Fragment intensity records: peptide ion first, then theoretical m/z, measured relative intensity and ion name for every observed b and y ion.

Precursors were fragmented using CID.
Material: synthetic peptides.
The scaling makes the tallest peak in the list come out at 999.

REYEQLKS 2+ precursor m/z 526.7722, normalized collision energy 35
234.145: 80 "y(2)"
286.151: 20 "b(2)"
347.229: 30 "y(3)"
353.661: 30 "b(5)++"
449.214: 40 "b(3)"
474.251: 20 "b(7)++"
475.287: 50 "y(4)"
578.257: 110 "b(4)"
706.315: 300 "b(5)"
819.400: 999 "b(6)"
947.495: 10 "b(7)"

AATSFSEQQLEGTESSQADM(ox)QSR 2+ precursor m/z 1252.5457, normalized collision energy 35
390.210: 30 "y(3)"
478.230: 10 "b(5)"
537.245: 110 "y(4)"
565.262: 10 "b(6)"
652.272: 200 "y(5)"
694.304: 50 "b(7)"
723.309: 200 "y(6)"
822.363: 70 "b(8)"
841.868: 20 "y(15)++"
851.368: 170 "y(7)"
905.897: 20 "y(16)++"
938.400: 260 "y(8)"
950.421: 130 "b(9)"
1013.935: 80 "y(18)++"
1025.432: 519 "y(9)"
1063.505: 220 "b(10)"
1087.469: 90 "y(19)++"
1130.985: 160 "y(20)++"
1154.474: 390 "y(10)"
1181.509: 100 "y(21)++"
1192.548: 420 "b(11)"
1217.027: 50 "y(22)++"
1312.543: 999 "y(12)"
1350.617: 110 "b(13)"
1441.586: 480 "y(13)"
1479.660: 90 "b(14)"
1554.670: 290 "y(14)"
1566.692: 90 "b(15)"
1653.724: 50 "b(16)"
1682.729: 180 "y(15)"
1781.782: 70 "b(17)"
1810.787: 80 "y(16)"
1852.820: 80 "b(18)"
1939.830: 40 "y(17)"
1967.846: 60 "b(19)"

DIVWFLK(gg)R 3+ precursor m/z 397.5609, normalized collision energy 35
229.118: 190 "b(2)"
265.674: 20 "y(3)++"
328.187: 40 "b(3)"
339.208: 50 "y(4)++"
417.257: 30 "y(2)"
432.248: 250 "y(5)++"
481.782: 999 "y(6)++"
530.341: 40 "y(3)"
661.334: 10 "b(5)"
677.409: 60 "y(4)"

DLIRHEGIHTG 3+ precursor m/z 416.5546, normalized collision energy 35
177.087: 110 "y(2)"
229.118: 150 "b(2)"
249.655: 10 "b(4)++"
314.146: 40 "y(3)"
318.185: 130 "b(5)++"
342.202: 30 "b(3)"
375.680: 50 "y(7)++"
382.706: 240 "b(6)++"
411.217: 819 "b(7)++"
453.731: 220 "y(8)++"
467.759: 30 "b(8)++"
484.251: 110 "y(5)"
498.303: 50 "b(4)"
510.273: 999 "y(9)++"
536.288: 579 "b(9)++"
566.815: 20 "y(10)++"
586.812: 10 "b(10)++"
613.294: 50 "y(6)"
635.362: 90 "b(5)"
750.353: 10 "y(7)"
934.510: 50 "b(8)"

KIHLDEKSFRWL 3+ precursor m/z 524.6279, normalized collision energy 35
242.186: 14 "b(2)"
311.179: 14 "y(4)++"
318.181: 14 "y(2)"
354.695: 27 "y(5)++"
368.703: 27 "b(6)++"
379.245: 41 "b(3)"
418.742: 82 "y(6)++"
432.751: 178 "b(7)++"
474.282: 999 "y(3)"
476.267: 123 "b(8)++"
483.264: 985 "y(7)++"
492.329: 68 "b(4)"
540.777: 27 "y(8)++"
549.801: 27 "b(9)++"
597.319: 137 "y(9)++"
607.356: 643 "b(5)"
621.351: 110 "y(4)"
627.851: 14 "b(10)++"
665.849: 876 "y(10)++"
708.383: 493 "y(5)"
720.891: 27 "b(11)++"
722.391: 588 "y(11)++"
736.399: 82 "b(6)"
836.478: 14 "y(6)"
864.494: 27 "b(7)"
1080.547: 14 "y(8)"

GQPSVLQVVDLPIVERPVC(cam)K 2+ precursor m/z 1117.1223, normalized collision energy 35
469.241: 10 "b(5)"
503.265: 30 "y(4)"
582.325: 50 "b(6)"
605.852: 40 "y(10)++"
659.366: 110 "y(5)"
710.383: 40 "b(7)"
788.408: 80 "y(6)"
809.452: 150 "b(8)"
826.464: 10 "y(14)++"
883.006: 110 "y(15)++"
887.477: 100 "y(7)"
908.520: 110 "b(9)"
932.540: 30 "y(16)++"
964.054: 10 "b(18)++"
1000.561: 20 "y(8)"
1023.547: 220 "b(10)"
1024.582: 999 "y(18)++"
1044.070: 20 "b(19)++"
1088.612: 20 "y(19)++"
1097.614: 759 "y(9)"
1136.631: 100 "b(11)"
1210.698: 729 "y(10)"
1233.684: 10 "b(12)"
1325.725: 360 "y(11)"
1346.768: 20 "b(13)"
1424.793: 380 "y(12)"
1523.861: 190 "y(13)"
1574.879: 30 "b(15)"
1651.920: 100 "y(14)"
1730.980: 40 "b(16)"
1765.004: 70 "y(15)"
1864.073: 10 "y(16)"
1927.101: 10 "b(18)"